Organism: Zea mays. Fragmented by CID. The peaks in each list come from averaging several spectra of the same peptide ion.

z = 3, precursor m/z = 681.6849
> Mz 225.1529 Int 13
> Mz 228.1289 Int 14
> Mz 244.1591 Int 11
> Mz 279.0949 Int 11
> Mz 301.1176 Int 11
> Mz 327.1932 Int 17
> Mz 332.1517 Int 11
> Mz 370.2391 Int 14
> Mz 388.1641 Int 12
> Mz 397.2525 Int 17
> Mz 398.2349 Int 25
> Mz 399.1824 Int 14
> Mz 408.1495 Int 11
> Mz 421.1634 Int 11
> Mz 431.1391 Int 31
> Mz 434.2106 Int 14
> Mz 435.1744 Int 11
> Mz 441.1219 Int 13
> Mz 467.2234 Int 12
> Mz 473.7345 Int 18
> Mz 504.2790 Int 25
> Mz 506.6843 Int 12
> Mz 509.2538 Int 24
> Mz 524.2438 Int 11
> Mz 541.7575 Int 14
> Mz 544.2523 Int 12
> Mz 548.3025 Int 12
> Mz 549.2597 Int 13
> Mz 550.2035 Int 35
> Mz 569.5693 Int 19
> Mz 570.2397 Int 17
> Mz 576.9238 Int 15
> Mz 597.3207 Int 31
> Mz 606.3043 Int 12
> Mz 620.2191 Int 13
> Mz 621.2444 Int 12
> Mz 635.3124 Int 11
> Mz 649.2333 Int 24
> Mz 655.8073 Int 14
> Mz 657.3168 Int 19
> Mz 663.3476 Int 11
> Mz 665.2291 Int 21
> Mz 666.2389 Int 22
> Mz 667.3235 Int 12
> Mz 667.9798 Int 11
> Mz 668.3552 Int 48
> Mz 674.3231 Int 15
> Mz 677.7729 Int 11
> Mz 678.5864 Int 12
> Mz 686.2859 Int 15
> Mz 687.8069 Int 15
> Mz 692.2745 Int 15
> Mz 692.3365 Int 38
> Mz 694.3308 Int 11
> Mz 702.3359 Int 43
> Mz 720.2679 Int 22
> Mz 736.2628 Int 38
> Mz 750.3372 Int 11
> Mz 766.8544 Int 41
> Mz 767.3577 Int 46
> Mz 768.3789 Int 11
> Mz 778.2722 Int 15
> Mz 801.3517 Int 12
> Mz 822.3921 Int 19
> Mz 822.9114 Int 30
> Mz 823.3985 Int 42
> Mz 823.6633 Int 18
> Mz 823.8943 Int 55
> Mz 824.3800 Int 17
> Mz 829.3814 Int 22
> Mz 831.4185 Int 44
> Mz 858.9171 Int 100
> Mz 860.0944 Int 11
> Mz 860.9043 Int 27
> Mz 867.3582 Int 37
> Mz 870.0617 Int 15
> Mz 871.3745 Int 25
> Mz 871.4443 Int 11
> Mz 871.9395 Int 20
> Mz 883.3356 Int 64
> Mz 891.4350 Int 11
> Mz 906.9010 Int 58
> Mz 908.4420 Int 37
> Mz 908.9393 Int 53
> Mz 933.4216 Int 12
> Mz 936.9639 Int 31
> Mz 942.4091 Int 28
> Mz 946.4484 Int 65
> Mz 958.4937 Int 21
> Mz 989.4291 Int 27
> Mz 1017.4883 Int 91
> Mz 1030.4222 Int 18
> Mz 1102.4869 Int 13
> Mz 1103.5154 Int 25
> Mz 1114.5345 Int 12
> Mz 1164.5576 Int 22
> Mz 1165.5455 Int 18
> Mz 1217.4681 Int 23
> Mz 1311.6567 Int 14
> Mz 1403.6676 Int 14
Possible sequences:
#1 GAVVALESTIIC(+57.02)HGMPYPK | 0.99
Chemical formula: C91H147N23O26S2; Monoisotopic mass: 2042.0329 Da; Matched intensity: 29%; Order not fixed by the main ion series: G1-V3, S8-I10, P16-Y17, P18-K19
Assignments:
- y2, 244.1591
- y4, 504.2790
- y5, 635.3124
- y6, 692.3365
- y7, 829.3814
- y8, 989.4291
- y9, 1102.4869
- y12, 1403.6676
- y12++, 702.3359
- y13++, 766.8544
- y14++, 823.3985
- y15++, 858.9171
- y16++, 908.4420
- b3, 228.1289
- b4, 327.1932
- b5, 398.2349
- b13-H2O++, 667.3235
- b17-H2O++, 891.4350
- a5, 370.2391
- y13++ isotope, 767.3577
- y14++ isotope, 823.8943
- y16++ isotope, 908.9393